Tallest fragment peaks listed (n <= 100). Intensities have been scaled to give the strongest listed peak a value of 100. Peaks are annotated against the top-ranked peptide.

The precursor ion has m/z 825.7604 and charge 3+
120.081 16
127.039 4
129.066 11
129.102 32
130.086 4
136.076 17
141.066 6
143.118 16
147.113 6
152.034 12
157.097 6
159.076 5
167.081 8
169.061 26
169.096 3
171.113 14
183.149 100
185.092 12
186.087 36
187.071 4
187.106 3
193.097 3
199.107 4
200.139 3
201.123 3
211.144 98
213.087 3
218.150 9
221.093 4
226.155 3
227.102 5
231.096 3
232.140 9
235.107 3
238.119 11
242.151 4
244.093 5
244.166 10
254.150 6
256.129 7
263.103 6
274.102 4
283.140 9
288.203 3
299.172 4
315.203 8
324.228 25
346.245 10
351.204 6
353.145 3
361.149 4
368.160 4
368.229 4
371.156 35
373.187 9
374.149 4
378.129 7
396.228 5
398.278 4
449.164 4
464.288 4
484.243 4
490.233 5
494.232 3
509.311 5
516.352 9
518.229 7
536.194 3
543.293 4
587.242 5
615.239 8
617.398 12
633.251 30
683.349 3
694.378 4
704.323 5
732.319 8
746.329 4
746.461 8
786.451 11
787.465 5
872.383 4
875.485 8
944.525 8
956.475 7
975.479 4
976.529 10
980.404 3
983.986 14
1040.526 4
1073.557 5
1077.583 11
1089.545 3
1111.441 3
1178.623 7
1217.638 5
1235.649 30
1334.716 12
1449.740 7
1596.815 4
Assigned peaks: 147.113 y1 +K, 218.150 y2 +A, 346.245 y3 +K, 516.352 y5 +GL, 617.398 y6 +T, 875.485 y8 +EE, 976.529 y9 +T, 1077.583 y10 +T, 1178.623 y11 +T, 1235.649 y12 +G, 1334.716 y13 +V, 1449.740 y14 +D, 1596.815 y15 +F, 983.986 y19++, 1040.526 y20++ +L, 186.087 b2 +GQ, 283.140 b3 +P, 396.228 b4 +I, 509.311 b5 +L, 129.102 y1-H2O, 130.086 y1-NH3, 200.139 y2-H2O, 201.123 y2-NH3, 1217.638 y12-H2O, 975.479 y19-NH3++, 169.061 b2-NH3, 368.229 a4, 238.119 int PSA-H2O, 256.129 int PSA, 274.102 int SAD, 324.228 int PIL, 371.156 int PSAD, 378.129 int DFD, 449.164 int ADFD, 633.251 int PSADFD, 120.081 imm. F
Putative IDs:
1. GQPILPSADFDVGTTTEETGLKAK [0.99]
Modifications: none
Precursor error: +2.1 ppm
Share of listed intensity explained: 43%
Source protein: Fumarylacetoacetate hydrolase family protein-like protein (AA0117_g2011, A0A177E1N8)
Residues: 21-44
Residues the ladder does not order: G1-Q2, P6-D9, G20-L21

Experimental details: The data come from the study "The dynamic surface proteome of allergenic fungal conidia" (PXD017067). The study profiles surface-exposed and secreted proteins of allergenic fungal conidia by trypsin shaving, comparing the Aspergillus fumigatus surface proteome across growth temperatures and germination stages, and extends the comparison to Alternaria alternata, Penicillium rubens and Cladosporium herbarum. Sample conditions: organism: Alternaria alternata; material: resting conidia. Enzyme: trypsin. For these measurements the instrument was Q Exactive.